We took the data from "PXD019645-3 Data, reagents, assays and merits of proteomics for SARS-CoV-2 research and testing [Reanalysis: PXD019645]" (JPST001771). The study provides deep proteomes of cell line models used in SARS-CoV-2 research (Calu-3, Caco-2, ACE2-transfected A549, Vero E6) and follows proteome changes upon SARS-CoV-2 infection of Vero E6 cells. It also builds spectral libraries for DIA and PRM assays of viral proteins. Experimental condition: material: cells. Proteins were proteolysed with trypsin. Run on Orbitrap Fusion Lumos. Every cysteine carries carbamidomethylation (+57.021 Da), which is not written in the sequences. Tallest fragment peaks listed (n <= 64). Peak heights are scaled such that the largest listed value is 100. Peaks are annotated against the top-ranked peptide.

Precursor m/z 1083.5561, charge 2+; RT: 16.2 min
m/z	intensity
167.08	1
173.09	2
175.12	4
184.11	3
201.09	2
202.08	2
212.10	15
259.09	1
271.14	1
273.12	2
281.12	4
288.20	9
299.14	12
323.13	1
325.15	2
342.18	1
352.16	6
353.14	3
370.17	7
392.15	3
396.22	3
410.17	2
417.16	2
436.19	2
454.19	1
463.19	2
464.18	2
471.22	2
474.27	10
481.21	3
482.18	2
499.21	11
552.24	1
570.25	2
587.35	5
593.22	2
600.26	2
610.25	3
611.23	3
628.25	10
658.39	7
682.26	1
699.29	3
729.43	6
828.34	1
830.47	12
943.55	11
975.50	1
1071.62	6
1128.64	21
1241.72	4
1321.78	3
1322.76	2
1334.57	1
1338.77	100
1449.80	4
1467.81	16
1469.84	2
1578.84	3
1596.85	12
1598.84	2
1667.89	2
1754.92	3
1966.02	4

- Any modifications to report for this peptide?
  No, there is none to report.

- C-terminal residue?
  R (arginine).

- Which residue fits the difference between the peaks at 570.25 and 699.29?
  The separation is 129.04, consistent with glutamate (E) at residue mass 129.04.

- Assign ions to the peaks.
  175.12 = y1, 288.20 = y2, 474.27 = y4, 587.35 = y5, 658.39 = y6, 729.43 = y7, 830.47 = y8, 943.55 = y9, 1071.62 = y10, 1128.64 = y11, 1241.72 = y12, 1338.77 = y13, 1467.81 = y14, 1596.85 = y15, 1667.89 = y16, 1754.92 = y17, 1966.02 = y19, 201.09 = b2, 499.21 = b5, 570.25 = b6, 699.29 = b7, 828.34 = b8, 1449.80 = y14-H2O, 1578.84 = y15-H2O, 481.21 = b5-H2O, 482.18 = b5-NH3, 552.24 = b6-H2O, 682.26 = b7-NH3, 173.09 = a2, 471.22 = a5, 184.11 = internal PN-CO, 202.08 = internal NS, 212.10 = internal PN, 259.09 = internal EE, 273.12 = internal NSA, 281.12 = internal PNS-H2O, 299.14 = internal PNS, 370.17 = internal PNSA, 396.22 = internal PLGQ, 417.16 = internal SAEE, 628.25 = internal PNSAEE

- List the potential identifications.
  AEPNSAEEPLGQLTAALGELR
Probability: 0.99

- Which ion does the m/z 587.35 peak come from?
  The peak at m/z 587.35 is the ion y5, which here means the last 5 residues (LGELR), charge 1+.